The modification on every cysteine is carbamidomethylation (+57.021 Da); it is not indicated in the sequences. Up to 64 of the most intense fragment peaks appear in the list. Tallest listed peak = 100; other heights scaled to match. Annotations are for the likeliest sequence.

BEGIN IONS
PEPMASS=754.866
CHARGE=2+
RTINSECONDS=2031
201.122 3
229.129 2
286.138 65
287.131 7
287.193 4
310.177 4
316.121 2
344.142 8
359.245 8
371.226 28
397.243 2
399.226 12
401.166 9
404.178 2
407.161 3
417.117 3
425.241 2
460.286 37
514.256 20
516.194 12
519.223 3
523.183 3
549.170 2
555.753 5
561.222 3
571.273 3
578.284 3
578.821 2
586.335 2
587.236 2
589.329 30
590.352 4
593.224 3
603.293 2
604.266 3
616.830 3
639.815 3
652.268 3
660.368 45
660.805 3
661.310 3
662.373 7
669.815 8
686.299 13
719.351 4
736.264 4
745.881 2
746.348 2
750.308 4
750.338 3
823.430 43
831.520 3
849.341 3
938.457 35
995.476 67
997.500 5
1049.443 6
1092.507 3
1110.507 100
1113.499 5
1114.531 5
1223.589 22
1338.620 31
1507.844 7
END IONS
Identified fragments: 359.245 = y3 +LAR, 460.286 = y4 +T, 589.329 = y5 +E, 660.368 = y6 +A, 823.430 = y7 +Y, 938.457 = y8 +D, 995.476 = y9 +G, 1110.507 = y10 +D, 555.753 = y10^2, 1223.589 = y11 +I, 1338.620 = y12 +D, 669.815 = y12^2, 719.351 = y13^2 +V, 286.138 = b3 +AVD, 399.226 = b4 +I, 514.256 = b5 +D, 571.273 = b6 +G, 686.299 = b7 +D, 1049.443 = b10 +YAE, 229.129 = y2-NH3, 1092.507 = y10-H2O, 603.293 = y11-H2O^2, 660.805 = y12-H2O^2, 661.310 = y12-NH3^2, 371.226 = a4, 746.348 = prec-NH3^2, 344.142 = internal DID, 401.166 = internal DIDG
Proposed peptide: AVDIDGDYAETLAR
Match confidence: very high
Modified residues: none
Molecular formula: C64H101N17O25
Monoisotopic mass: 1507.7155 Da
Bond coverage: 11 of 13
Protein match: Phosphate ABC transporter, phosphate-binding protein (BruAb1_2113, Q57AC5)
Protein positions: 223-236
Species: Brucella abortus
Precursor neutral mass: 1507.717 Da
Order taken from the database: L12-R14

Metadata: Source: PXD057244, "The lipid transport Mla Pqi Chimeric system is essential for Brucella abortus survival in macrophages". This one is from Brucella abortus. Experimental condition: material: cell lysate; extract: Strep-tag affinity pull-down of MpcA (MagStrep XT beads). The digestion used trypsin. Instrument | timsTOF Pro.